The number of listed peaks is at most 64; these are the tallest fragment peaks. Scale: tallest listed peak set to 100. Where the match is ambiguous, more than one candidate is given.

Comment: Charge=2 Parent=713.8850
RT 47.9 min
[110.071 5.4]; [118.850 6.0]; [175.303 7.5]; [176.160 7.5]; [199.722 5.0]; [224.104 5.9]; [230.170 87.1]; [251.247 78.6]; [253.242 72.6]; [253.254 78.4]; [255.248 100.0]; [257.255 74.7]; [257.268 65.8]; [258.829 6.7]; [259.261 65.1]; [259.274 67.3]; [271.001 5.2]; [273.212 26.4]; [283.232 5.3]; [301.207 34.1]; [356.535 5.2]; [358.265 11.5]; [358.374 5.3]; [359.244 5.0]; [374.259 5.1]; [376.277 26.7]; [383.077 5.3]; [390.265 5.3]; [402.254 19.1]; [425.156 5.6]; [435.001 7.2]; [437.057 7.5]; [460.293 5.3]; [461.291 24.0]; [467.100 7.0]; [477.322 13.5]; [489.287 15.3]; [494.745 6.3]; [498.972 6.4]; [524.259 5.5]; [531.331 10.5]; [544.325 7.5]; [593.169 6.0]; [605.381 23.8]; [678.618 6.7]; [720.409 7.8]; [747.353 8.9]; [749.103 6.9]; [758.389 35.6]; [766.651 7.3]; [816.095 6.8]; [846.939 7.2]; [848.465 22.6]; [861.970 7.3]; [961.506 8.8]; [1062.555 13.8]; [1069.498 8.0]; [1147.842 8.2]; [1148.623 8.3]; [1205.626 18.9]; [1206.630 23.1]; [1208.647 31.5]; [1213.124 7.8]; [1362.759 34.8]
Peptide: (+229.16)-ATSM(+15.99)ADQTK(+229.16)
How sure: very high
Error: +1.1 ppm; Matched intensity: 26%; Bonds covered: 7 of 8; Source protein: PID domain-containing protein (MGAL_10B082430, A0A8B6CF89); Position in protein: 157-165; Species: Mytilus galloprovincialis; Precursor neutral mass: 1425.755 Da
Matched peaks:
y1	376.28
y2	477.32
y3	605.38
y4	720.41
b1	301.21
b2	402.25
b3	489.29
y1-H2O	358.27
y2-NH3	460.29
y8-CH4SO	1062.56
b6-CH4SO	758.39
a1	273.21
a2	374.26
a3	461.29
whole tag	230.17

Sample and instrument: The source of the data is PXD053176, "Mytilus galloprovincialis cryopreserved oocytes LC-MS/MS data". Sampled organism(s): Mytilus galloprovincialis. Experimental condition: material: oocytes; multiplexed conditions: seawater control, DMSO 1.5 M, ethylene glycol 1.5 M, each cryoprotectant with flash freezing or monitored slow freezing; fraction: 4. The sample was digested using trypsin. Data were collected on LTQ Orbitrap Elite.